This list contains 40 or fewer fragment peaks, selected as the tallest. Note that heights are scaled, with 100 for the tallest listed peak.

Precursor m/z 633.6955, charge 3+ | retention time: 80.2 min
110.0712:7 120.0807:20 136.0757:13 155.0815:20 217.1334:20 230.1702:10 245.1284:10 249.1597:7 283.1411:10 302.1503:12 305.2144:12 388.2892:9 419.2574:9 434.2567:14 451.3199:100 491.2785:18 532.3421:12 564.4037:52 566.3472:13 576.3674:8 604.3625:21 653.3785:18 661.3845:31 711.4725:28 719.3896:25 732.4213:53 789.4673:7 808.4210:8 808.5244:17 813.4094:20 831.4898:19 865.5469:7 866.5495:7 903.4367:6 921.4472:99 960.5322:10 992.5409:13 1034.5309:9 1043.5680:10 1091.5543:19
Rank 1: (tmtpro)-EGIDSDIGPFIK(tmtpro) - high, 99%
PTMs: a TMTpro tag on the N-terminus and a TMTpro tag on K12
Molecular formula: C74[13C]14H141N15[15N]4O26
Matched intensity: 65%
Backbone bonds with an ion: 10 of 11
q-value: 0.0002
Source protein: Tyrosine-protein kinase (Jak1, A6JRN2)
Taxon: Rattus norvegicus
Observed mass: 1898.065 Da
Ions assigned: y1 451.3199, y2 564.4037, y3 711.4725, y4 808.5244, y5 865.5469, b1 434.2567, b2 491.2785, b3 604.3625, b4 719.3896, b6 921.4472, b7 1034.5309, b8 1091.5543, b6-H2O 903.4367, a3 576.3674, internal-GP 155.0815, internal-PF-CO 217.1334, internal-PF 245.1284, internal-GPF 302.1503, imm(F) 120.0807, cleaved tag 305.2144, y5 13C 866.5495

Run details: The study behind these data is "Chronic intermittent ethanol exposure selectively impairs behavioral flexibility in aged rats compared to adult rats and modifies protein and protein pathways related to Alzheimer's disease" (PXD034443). The sample was obtained from Rattus norvegicus. Sample conditions: material: hippocampus; time: young adult (8 weeks old at start); tmt mix: ethanol gavage and water gavage rats; fraction: 22. Proteolytic enzyme: trypsin. Which instrument? Q Exactive HF.